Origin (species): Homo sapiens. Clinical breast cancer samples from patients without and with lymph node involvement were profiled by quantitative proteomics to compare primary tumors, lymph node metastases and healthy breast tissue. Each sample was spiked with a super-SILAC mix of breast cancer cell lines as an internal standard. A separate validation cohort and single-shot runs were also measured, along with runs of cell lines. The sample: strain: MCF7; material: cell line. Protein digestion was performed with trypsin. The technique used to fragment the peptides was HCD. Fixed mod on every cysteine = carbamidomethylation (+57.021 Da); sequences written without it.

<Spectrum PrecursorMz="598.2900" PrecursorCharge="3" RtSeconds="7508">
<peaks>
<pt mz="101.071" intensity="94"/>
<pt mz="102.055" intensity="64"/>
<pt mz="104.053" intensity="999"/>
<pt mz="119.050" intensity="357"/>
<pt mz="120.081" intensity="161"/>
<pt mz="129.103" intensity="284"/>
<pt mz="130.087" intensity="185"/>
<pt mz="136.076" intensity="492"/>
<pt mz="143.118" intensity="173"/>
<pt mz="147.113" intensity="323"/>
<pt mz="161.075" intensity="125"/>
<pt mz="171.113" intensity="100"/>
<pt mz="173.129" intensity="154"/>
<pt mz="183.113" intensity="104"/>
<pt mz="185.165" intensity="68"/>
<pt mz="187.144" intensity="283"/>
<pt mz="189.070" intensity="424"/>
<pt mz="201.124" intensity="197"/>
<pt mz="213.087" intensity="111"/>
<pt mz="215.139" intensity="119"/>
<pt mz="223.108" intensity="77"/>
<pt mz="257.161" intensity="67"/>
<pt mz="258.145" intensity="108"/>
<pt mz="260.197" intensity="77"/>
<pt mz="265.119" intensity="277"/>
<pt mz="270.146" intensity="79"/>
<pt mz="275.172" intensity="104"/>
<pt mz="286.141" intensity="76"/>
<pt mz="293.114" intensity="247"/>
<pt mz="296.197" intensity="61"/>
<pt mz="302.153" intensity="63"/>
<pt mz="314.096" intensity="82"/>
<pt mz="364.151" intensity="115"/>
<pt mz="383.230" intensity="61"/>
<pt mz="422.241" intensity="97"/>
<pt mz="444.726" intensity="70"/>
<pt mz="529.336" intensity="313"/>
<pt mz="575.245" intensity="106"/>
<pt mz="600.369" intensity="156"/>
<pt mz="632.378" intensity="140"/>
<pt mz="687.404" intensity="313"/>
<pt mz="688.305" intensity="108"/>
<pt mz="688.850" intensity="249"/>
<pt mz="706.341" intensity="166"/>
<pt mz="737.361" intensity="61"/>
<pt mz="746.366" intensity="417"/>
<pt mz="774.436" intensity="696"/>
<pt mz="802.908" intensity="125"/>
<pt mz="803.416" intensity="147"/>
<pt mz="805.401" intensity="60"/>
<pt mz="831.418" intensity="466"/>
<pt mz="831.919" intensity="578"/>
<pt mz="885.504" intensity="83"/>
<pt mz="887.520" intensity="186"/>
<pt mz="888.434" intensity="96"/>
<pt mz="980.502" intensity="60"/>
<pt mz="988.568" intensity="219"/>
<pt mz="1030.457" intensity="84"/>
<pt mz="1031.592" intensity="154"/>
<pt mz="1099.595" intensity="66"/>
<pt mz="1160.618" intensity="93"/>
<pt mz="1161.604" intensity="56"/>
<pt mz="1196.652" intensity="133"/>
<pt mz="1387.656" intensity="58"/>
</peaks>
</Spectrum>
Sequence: MGLDSEEGWRPLFQK [90%]
Modifications: none
Calculated monoisotopic mass: 1791.8614 Da
Bond coverage: 9 of 14
From protein: Serine/threonine-protein kinase 11-interacting protein (STK11IP, Q8N1F8)
Residues: 686-700
Observed mass: 1791.848 Da
Fragment ions: 101.071 -> Q immonium, 102.055 -> E immonium, 104.053 -> M immonium, 120.081 -> F immonium, 129.103 -> y1-H2O, 130.087 -> y1-NH3, 147.113 -> y1, 161.075 -> a2, 189.070 -> b2, 257.161 -> y2-H2O, 258.145 -> y2-NH3, 275.172 -> y2, 286.141 -> internal GLD, 302.153 -> b3, 422.241 -> y3, 632.378 -> y5, 688.850 -> y11 2+, 737.361 -> y12-H2O 2+, 746.366 -> y12 2+, 802.908 -> y13 2+, 803.416 -> y13 2+ isotope, 831.418 -> y14 2+, 831.919 -> y14 2+ isotope, 1160.618 -> y9